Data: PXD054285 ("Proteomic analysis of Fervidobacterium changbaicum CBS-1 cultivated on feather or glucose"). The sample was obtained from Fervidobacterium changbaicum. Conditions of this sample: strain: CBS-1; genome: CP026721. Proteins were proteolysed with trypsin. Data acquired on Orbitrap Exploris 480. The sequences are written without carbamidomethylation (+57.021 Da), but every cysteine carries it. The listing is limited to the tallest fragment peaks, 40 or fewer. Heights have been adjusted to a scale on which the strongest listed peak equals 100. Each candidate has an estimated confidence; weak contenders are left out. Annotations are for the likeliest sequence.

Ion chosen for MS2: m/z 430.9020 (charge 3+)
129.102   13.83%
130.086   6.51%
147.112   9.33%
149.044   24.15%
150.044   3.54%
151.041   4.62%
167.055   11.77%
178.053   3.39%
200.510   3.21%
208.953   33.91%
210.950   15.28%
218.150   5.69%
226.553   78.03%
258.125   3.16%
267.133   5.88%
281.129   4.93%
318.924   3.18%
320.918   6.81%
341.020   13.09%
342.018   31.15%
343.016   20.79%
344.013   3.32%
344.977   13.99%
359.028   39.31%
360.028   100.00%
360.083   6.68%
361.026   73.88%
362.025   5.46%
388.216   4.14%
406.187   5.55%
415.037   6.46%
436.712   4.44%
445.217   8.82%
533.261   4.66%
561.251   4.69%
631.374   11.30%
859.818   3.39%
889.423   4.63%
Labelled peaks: 147.112 -> y1 +K; 218.150 -> y2 +A; 631.374 -> y7; 388.216 -> y12+++; 561.251 -> b6; 281.129 -> b6++; 889.423 -> b10; 445.217 -> b10++; 129.102 -> y1-H2O; 130.086 -> y1-NH3
Putative IDs: {"GAHGTHVAGTIAAK": "very likely"}
Mods: none | Error: +0.1 ppm | Cleavages seen: 6 of 13 | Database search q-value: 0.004 | Order taken from the database: G1-A2, H3-H6, A8-T10, I11-A12